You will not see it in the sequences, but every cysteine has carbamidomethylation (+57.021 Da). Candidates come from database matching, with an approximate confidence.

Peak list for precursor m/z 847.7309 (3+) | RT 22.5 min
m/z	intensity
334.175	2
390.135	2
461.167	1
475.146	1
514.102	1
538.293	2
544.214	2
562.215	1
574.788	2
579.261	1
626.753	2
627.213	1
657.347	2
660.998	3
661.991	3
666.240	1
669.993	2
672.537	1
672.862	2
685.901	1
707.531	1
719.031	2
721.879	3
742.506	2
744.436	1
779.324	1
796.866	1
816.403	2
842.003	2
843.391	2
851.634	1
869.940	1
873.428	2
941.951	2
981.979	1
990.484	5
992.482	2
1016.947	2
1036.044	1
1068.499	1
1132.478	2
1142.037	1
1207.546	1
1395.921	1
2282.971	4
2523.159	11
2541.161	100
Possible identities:
1. EMEATPHSGQCNHGRPTYVELK (90%)
Calculated mass: 2540.1536 Da | Error: +6.8 ppm | Intensity explained: 63% | Cleavages seen: 6 of 21 | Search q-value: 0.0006 | Neutral mass: 2540.171 Da
Fragment annotation: b3 = 390.135, b4 = 461.167, b5-18 = 544.214, b5 = 562.215, y11^2 = 657.347, y15^2 = 873.428, y16^2 = 941.951, y17-17^2 = 981.979, y17^2 = 990.484, b20-18^2 = 1132.478, prec = 2541.161

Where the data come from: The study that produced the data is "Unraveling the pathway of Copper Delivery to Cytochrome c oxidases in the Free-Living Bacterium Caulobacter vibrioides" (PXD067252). The sample analysed here came from Caulobacter vibrioides NA1000. Experimental condition: strain: NA1000; material: whole cells. The peptides come from proteins digested with trypsin. Acquisition was done on timsTOF Pro.